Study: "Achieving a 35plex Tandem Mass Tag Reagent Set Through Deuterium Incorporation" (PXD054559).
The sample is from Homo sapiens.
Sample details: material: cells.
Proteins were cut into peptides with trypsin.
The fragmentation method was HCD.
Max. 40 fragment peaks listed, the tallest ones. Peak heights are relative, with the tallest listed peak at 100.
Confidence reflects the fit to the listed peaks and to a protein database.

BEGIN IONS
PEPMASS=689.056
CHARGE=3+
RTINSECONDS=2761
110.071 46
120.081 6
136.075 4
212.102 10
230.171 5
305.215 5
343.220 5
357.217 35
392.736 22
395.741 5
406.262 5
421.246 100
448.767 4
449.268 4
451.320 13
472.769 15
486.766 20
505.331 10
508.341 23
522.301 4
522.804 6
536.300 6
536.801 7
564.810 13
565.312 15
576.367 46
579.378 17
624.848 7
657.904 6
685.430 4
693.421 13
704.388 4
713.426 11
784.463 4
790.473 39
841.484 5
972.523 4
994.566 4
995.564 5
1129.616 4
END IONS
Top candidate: [TMTpro]-TVAHAGMVGFPNAGK[TMTpro] (confidence 99%)
Modified residues: a TMTpro tag on the N-terminus and a TMTpro tag on K15; Elemental formula: C80[13C]14H151N21[15N]4O24S; Theoretical neutral mass: 2064.1436 Da; Intensity explained: 88%; Backbone bonds with an ion: 14 of 14; Stretches of unproven order: none
Ion assignments:
b_6²⁺: 421.25
b_3: 576.37
immonium H: 110.07
y_5: 790.47
b_4²⁺: 357.22
y_2: 508.34
b_5²⁺: 392.74
b_7²⁺: 486.77
y_3: 579.38
b_9²⁺ 13C: 565.31
y_1: 451.32
y_4: 693.42
b_9²⁺: 564.81
b_4: 713.43
internal PN: 212.10
b_2: 505.33
b_8²⁺ 13C: 536.80
b_8²⁺: 536.30
immonium F: 120.08
y_7 13C: 995.56
whole tag: 305.22
y_5²⁺: 395.74
b_6: 841.48
b_1: 406.26
y_7: 994.57
b_5: 784.46
a_4: 685.43
b_7: 972.52